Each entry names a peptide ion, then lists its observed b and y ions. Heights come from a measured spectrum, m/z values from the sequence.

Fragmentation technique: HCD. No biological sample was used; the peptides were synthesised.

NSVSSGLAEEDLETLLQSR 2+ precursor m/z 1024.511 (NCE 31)
175.119   248 y1;
202.082   89 b2;
262.151   296 y2;
301.151   177 b3;
390.210   384 y3;
503.294   381 y4;
616.378   224 y5;
717.425   330 y6;
846.468   325 y7;
959.552   301 y8;
1074.579   450 y9;
1203.622   427 y10;
1332.664   740 y11;
1403.701   1000 y12;
1516.785   219 y13;
1573.807   232 y14;
1660.839   166 y15

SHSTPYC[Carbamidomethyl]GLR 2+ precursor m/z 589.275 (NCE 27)
175.119   29 y1;
225.098   946 b2;
312.130   177 b3;
345.224   20 y3;
383.189   3 y6^2;
413.178   109 b4;
433.713   4 y7^2;
505.255   15 y4;
545.759   170 y9^2;
668.318   22 y5;
673.294   4 b6;
765.371   557 y6;
833.325   5 b7;
866.419   360 y7;
953.451   1000 y8;
1003.430   13 b9

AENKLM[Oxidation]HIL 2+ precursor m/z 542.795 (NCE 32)
132.102   119 y1;
201.087   672 b2;
245.186   370 y2;
315.130   96 b3;
382.245   299 y3;
420.705   1000 b7^2;
442.755   268 y7^2;
477.247   224 b8^2;
529.280   163 y4;
556.309   222 b5;
642.364   264 y5;
703.344   468 b6;
770.459   153 y6;
840.403   909 b7;
884.502   250 y7

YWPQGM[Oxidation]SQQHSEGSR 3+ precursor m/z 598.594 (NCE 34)
175.119   302 y1;
319.172   273 y3;
350.150   393 b2;
448.215   113 y4;
508.231   94 y9^2;
535.247   630 y5;
610.260   595 y11^2;
672.306   573 y6;
673.783   77 b11^2;
674.289   95 y12^2;
722.815   1000 y13^2;
800.365   239 y7;
1015.455   273 y9;
1219.512   116 y11

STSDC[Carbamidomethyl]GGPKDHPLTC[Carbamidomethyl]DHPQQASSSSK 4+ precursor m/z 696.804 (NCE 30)
147.113   73 y1;
161.092   278 y3^2;
189.087   311 b2;
234.145   62 y2;
276.119   12 b3;
321.177   15 y3;
391.146   45 b4;
460.228   524 y9^2;
495.241   42 y5;
528.757   84 y10^2;
548.255   424 y15^3;
566.278   51 y6;
571.730   132 b11^2;
593.941   23 y16^3;
620.257   13 b12^2;
622.590   13 b17^3;
666.286   57 y12^2;
676.799   24 b13^2;
694.337   106 y7;
707.332   66 y19^3;
716.810   245 y13^2;
726.340   69 y20^3;
740.313   19 b20^3;
745.347   341 y21^3;
773.352   122 y14^2;
793.003   71 b22^3;
798.690   403 y22^3;
821.878   450 y15^2;
822.395   400 y8;
837.033   321 y23^3;
864.851   41 b16^2;
866.043   1000 y24^3;
890.408   59 y16^2;
919.448   206 y9;
933.381   188 b17^2;
947.921   17 y17^2;
1005.394   53 b10;
1142.453   178 b11

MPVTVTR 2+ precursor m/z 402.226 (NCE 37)
175.119   285 y1;
229.101   31 b2;
276.167   82 y2;
328.169   52 b3;
336.706   41 y6^2;
375.235   121 y3;
476.283   1000 y4;
575.351   653 y5;
672.404   472 y6

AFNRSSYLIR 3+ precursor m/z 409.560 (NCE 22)
175.119   25 y1;
201.147   14 y3^2;
219.113   63 b2;
245.132   11 b4^2;
282.679   23 y4^2;
288.203   82 y2;
288.648   5 b5^2;
326.195   3 y5^2;
332.164   7 b6^2;
401.287   143 y3;
413.696   8 b7^2;
447.761   26 y7^2;
470.238   2 b8^2;
489.257   6 b4;
504.783   1000 y8^2;
564.350   97 y4;
576.289   7 b5;
578.317   392 y9^2;
651.382   22 y5;
663.321   37 b6;
738.414   9 y6;
826.384   26 b7

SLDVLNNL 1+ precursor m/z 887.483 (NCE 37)
132.102   7 y1;
201.123   318 b2;
246.145   42 y2;
316.150   1000 b3;
360.188   12 y3;
415.219   92 b4;
528.303   15 b5;
642.346   3 b6

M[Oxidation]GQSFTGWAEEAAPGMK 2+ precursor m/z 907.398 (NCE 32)
147.113   48 y1;
205.064   92 b2;
278.153   58 y2;
333.123   185 b3;
335.175   71 y3;
420.155   50 b4;
432.228   1000 y4;
503.265   171 y5;
567.223   10 b5;
574.302   115 y6;
668.271   14 b6;
703.344   70 y7;
832.387   84 y8;
903.424   189 y9;
911.372   14 b8;
1089.503   61 y10;
1146.525   154 y11;
1247.573   146 y12;
1311.531   21 b12;
1394.641   36 y13;
1481.673   76 y14

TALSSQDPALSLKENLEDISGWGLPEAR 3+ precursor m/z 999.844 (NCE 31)
173.092   642 b2;
175.119   170 y1;
246.156   281 y2;
286.176   226 b3;
373.208   139 b4;
443.233   31 y8^2;
472.251   648 y4;
585.336   124 y5;
642.357   559 y6;
703.326   158 b7;
828.436   262 y7;
834.944   35 b16^2;
871.416   42 b9;
885.458   557 y8;
907.458   157 y16^2;
972.490   1000 y9;
1007.516   121 y18^2;
1064.058   56 y19^2;
1085.574   287 y10;
1148.103   818 y21^2;
1200.601   283 y11;
1205.616   146 y22^2;
1269.645   57 y23^2;
1313.161   138 y24^2;
1329.643   236 y12;
1356.677   302 y25^2;
1413.219   48 y26^2;
1442.727   135 y13;
1556.770   168 y14;
1685.813   183 y15;
1813.908   93 y16

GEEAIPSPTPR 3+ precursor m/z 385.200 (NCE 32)
136.589   44 y2^2;
175.119   423 y1;
187.071   1000 b2;
235.640   88 y4^2;
272.172   335 y2;
316.114   220 b3;
373.219   126 y3;
387.151   332 b4;
470.272   519 y4;
500.235   71 b5;
557.304   153 y5;
654.357   352 y6

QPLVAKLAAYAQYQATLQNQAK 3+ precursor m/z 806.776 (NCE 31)
147.113   168 y1;
218.150   148 y2;
226.119   73 b2;
339.203   80 b3;
346.208   101 y3;
351.201   21 y6^2;
438.271   67 b4;
460.251   472 y4;
509.308   39 b5;
563.835   65 b11^2;
582.804   33 y10^2;
588.310   382 y5;
682.352   25 y12^2;
701.394   484 y6;
709.396   58 b13^2;
802.442   779 y7;
873.479   1000 y8;
1001.537   494 y9;
1126.662   33 b11;
1164.601   476 y10;
1292.659   124 y11;
1363.696   80 y12

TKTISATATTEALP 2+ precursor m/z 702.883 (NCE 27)
116.071   1000 y1;
229.155   191 y2;
230.150   70 b2;
300.192   7 y3;
331.198   9 b3;
438.245   8 b9^2;
444.282   40 b4;
488.769   19 b10^2;
530.282   14 y5;
531.314   32 b5;
553.290   185 b11^2;
588.809   277 b12^2;
602.351   60 b6;
645.351   104 b13^2;
702.367   99 y7;
703.398   161 b7;
774.436   54 b8;
875.483   57 b9;
976.531   33 b10;
1105.573   77 b11;
1176.611   533 b12;
1289.695   436 b13